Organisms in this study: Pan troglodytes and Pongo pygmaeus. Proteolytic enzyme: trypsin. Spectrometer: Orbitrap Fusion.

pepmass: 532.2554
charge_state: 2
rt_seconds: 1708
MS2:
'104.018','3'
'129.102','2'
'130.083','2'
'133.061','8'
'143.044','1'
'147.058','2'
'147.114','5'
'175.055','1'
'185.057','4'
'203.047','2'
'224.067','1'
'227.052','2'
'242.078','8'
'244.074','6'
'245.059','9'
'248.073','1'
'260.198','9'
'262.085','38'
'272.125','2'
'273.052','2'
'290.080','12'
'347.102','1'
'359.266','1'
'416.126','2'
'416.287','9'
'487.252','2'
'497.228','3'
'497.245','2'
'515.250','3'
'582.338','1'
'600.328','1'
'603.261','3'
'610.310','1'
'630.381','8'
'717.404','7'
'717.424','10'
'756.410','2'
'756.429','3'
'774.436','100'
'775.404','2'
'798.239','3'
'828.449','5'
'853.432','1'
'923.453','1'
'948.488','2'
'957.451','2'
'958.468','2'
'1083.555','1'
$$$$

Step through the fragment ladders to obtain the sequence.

For the precursor at m/z 532.2554 in charge state 2+, the neutral mass is 1062.496 Da.

y series (read from the C-terminus; start 19.018, water plus a proton):
y1 147.114: +128.096 = K
y2 260.198: +113.084 = L/I
y3 359.266: +99.068 = V
y4 416.287: +57.021 = G
y6 630.381: +214.094 = maybe D + V; order not shown
y7 717.424: +87.043 = S
y8 774.436: +57.012 = G
y ion 948.488: +174.052 = a gap consistent with S + S
Last y -> MH+ (whole peptide): 115.02 = D

The b ladder begins at 1.007 (a proton) and is read from the N-terminus:
b2 290.080: +289.073 = maybe C(+57.02) + E; order not shown
b3 347.102: +57.022 = G

Together the steps give D{174.052}GS{214.094}GVLK, with each open stretch written as its mass. Mass does not tell L from I, so L stands for either.

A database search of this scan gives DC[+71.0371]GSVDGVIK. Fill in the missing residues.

174.052 Da is C[+71.0371], whose residues add up to 174.046.
214.094 Da is VD, whose residues add up to 214.095.
The whole peptide comes to 1062.502 Da, against 1062.496 measured.

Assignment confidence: probable
Fragment annotation: [(129.102, "y1-H2O"), (147.114, "y1"), (260.198, "y2"), (262.085, "a2"), (272.125, "VDG internal"), (290.080, "b2"), (347.102, "b3"), (359.266, "y3"), (416.126, "b4-H2O"), (416.287, "y4"), (630.381, "y6"), (717.424, "y7"), (756.429, "y8-H2O"), (774.436, "y8"), (948.488, "y9")]